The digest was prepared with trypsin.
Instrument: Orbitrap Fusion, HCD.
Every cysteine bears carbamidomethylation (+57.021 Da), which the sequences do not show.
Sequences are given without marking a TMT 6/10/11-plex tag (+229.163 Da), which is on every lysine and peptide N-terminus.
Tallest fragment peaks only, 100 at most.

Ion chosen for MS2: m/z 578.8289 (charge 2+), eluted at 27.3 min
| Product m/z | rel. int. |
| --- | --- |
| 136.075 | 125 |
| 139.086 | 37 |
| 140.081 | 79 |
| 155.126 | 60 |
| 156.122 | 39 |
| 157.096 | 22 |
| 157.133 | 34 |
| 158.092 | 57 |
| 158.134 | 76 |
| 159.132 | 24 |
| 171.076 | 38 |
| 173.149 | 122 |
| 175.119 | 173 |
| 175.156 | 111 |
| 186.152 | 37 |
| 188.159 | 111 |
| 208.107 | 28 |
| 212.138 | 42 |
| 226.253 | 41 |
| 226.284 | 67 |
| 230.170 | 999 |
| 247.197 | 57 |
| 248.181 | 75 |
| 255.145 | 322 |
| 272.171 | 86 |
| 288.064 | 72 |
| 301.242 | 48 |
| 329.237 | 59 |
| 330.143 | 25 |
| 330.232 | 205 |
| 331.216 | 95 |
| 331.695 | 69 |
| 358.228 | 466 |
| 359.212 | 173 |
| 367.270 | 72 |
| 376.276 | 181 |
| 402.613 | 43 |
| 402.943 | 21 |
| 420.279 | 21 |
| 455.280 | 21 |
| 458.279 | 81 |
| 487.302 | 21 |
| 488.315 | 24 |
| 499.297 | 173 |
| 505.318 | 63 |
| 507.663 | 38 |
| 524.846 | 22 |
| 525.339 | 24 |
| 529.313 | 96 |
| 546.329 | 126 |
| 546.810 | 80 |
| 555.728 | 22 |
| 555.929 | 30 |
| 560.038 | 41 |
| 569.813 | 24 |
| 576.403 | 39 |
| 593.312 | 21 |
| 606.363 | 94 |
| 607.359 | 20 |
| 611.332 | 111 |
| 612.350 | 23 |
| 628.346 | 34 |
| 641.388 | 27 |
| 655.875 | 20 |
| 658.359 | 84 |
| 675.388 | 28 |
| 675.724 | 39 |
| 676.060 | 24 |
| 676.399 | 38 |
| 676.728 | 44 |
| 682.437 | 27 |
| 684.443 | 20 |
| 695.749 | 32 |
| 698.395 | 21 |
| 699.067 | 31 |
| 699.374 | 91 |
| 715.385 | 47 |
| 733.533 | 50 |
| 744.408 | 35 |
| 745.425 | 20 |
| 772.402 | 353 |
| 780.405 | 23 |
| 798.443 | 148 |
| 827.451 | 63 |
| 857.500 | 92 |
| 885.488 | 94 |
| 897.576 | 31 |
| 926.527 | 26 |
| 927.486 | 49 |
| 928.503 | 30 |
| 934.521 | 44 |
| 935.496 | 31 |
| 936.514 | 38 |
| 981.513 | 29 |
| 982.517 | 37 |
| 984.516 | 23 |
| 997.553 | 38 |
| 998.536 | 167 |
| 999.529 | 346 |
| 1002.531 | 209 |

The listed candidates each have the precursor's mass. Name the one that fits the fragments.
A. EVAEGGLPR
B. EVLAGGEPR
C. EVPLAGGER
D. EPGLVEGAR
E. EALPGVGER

A, namely EVAEGGLPR.

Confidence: secure, 99%
Assigned peaks: 158.092 [y1-NH3], 175.119 [y1], 230.170 [cleaved tag], 255.145 [y2-NH3], 272.171 [y2], 331.216 [a1], 359.212 [b1], 458.279 [b2], 499.297 [y5], 529.313 [b3], 628.346 [y6], 658.359 [b4], 699.374 [y7], 715.385 [b5], 744.408 [a6], 772.402 [b6], 798.443 [y8], 885.488 [b7]